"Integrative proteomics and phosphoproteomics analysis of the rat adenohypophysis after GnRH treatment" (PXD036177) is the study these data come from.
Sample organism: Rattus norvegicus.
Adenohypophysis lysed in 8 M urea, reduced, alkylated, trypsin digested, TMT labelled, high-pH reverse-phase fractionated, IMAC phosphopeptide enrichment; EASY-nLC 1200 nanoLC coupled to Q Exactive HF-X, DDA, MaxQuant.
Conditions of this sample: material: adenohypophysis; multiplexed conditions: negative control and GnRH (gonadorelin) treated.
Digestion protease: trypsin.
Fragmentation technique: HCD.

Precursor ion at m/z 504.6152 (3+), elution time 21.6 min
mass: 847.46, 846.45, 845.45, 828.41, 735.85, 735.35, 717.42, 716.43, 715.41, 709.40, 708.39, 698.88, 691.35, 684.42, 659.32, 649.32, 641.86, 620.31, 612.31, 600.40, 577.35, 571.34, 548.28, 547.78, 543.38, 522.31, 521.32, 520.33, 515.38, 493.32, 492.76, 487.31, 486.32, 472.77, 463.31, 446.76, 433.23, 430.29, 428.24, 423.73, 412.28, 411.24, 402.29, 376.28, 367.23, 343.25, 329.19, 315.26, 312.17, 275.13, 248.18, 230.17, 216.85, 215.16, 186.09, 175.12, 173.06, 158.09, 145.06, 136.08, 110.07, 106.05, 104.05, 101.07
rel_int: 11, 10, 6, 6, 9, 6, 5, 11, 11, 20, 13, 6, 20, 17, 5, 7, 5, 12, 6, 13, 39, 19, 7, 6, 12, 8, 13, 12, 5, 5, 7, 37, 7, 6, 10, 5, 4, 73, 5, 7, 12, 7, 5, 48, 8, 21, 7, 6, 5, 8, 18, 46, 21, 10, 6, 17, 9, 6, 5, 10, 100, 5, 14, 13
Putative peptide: (tmt)-VQNLHAYQPGR (prob. 0.99)
Mods: a TMT 6/10/11-plex tag on the N-terminus; Molecular formula: C64[13C]4H107N20[15N]O18; Precursor error: +2.0 ppm; Explained intensity: 32%; Measured neutral mass: 1510.824 Da; Residues the ladder does not order: V1-N3, Y7-Q8, P9-G10
Peaks accounted for:
mz,ion
110.07,H immonium
230.17,cleaved tag
691.35,y6+
571.34,b3+
684.42,b4+
175.12,y1+
101.07,Q immonium
620.31,y5+
136.08,Y immonium
411.24,b5++
329.19,y3+
828.41,y7+
158.09,y1-NH3+
446.76,b6++
312.17,y3-NH3+
Further peaks fit a co-eluting peptide: (tmt)-LSIGDGQQHHMGGSK(tmt) (4+), giving y1+ 376.28, b2+ 430.29, y3+ 520.33, y4+ 577.35, y5+ 708.39, b5+ 715.41, y6+ 845.45